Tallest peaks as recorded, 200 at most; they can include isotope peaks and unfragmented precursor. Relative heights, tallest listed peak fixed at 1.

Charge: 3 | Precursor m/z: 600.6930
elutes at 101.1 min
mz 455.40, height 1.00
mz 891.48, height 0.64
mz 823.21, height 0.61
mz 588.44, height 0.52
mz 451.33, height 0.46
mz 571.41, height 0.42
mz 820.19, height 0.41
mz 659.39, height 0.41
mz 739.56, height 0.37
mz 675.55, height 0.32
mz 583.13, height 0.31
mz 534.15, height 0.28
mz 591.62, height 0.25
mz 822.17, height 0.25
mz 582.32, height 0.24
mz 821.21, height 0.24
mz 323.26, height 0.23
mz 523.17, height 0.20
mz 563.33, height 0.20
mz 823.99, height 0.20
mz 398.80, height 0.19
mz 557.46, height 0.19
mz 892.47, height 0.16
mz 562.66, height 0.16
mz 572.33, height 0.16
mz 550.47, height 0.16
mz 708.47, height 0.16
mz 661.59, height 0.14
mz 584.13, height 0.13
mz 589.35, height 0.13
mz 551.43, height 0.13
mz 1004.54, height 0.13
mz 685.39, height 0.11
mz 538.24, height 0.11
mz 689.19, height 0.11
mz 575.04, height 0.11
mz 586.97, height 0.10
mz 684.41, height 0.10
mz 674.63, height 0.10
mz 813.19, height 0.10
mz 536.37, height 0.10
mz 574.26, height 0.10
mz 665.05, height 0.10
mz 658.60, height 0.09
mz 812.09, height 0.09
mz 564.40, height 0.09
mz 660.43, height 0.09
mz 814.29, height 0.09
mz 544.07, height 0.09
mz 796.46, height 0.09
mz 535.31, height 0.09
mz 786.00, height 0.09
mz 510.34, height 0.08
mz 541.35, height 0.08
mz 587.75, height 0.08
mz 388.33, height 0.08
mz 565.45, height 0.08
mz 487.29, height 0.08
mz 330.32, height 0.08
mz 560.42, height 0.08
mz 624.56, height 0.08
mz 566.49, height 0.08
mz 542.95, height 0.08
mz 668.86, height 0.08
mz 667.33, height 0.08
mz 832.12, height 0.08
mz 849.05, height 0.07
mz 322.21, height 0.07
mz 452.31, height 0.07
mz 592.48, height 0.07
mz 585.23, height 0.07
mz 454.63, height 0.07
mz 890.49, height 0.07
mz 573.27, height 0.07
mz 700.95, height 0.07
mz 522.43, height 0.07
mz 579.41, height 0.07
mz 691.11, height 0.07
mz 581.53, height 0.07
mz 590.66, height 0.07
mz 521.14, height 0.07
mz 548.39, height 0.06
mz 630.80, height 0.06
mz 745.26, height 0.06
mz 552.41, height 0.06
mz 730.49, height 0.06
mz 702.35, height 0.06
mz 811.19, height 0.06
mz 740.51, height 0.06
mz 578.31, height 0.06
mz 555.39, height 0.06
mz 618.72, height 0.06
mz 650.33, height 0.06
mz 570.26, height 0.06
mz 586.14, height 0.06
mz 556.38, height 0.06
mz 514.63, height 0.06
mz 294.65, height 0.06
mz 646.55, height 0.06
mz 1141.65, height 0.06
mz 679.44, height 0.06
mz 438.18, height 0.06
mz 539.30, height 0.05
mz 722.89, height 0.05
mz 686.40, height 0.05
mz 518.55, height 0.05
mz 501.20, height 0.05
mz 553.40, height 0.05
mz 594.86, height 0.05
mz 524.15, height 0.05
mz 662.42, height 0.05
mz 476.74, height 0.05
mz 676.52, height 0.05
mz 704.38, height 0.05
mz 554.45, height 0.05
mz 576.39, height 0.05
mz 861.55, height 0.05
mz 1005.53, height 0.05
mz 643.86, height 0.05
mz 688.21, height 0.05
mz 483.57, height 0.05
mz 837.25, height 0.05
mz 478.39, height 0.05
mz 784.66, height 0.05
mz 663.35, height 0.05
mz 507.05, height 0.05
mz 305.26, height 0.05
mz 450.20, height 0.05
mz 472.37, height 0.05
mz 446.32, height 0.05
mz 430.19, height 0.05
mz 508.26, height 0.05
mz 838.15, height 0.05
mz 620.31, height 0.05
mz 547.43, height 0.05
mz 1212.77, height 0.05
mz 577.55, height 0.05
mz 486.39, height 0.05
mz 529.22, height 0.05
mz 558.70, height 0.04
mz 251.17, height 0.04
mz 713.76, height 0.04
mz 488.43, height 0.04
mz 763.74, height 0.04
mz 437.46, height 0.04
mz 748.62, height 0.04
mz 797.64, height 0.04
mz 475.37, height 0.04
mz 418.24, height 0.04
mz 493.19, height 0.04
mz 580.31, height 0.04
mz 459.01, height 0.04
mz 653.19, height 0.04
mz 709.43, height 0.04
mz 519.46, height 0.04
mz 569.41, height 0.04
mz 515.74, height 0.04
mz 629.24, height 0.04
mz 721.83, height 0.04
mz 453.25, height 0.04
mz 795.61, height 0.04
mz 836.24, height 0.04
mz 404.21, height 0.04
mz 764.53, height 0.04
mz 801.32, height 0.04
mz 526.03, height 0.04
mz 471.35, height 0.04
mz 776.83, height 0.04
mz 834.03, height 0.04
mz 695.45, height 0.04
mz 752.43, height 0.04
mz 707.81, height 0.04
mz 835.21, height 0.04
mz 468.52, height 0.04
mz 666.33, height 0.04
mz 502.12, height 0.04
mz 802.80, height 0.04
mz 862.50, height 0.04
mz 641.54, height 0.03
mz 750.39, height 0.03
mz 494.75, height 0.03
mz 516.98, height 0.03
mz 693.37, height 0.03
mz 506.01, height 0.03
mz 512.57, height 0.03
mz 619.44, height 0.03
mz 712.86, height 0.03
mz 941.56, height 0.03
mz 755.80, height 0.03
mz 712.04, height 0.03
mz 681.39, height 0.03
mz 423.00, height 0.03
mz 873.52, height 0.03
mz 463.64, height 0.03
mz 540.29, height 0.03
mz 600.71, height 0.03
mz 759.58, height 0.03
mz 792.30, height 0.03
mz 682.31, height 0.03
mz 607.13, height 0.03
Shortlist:
1. [+304.2071]-LSALSDLHAHK[+304.2071], confident
Mods: a TMTpro tag on the N-terminus and a TMTpro tag on K11
Mass error: +1.2 ppm
Share of listed intensity explained: 26%
Organism: Homo sapiens
Neutral mass: 1799.057 Da
Specificity: one end was not made by the enzyme
Peak assignments: 455.40: y5^2+, 891.48: b6, 588.44: y2, 451.33: y1, 571.41: b8^2+, 659.39: y3, 675.55: b10^2+, 398.80: y4^2+, 892.47: b6 M+1, 589.35: y2 M+1, 1004.54: b7, 660.43: y3 M+1, 796.46: y4, 487.29: b2-H2O, 452.31: y1 M+1, 1141.65: b8, 576.39: b3, 1005.53: b7 M+1, 1212.77: b9, 797.64: y4 M+1

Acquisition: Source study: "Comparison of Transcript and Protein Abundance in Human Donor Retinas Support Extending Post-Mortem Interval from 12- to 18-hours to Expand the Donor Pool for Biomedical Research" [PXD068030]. Organism: Homo sapiens. The sample: material: retina (macular punch inferior to fovea); mixed in multiplex: post-mortem interval 12 h and 18 h, 7 donors; fraction: high pH fraction 35% acetonitrile. Digestion protease: trypsin. Mass spectrometer: Orbitrap Eclipse. Fragmentation method: CID. Expect fragment mass errors of up to 0.5 m/z.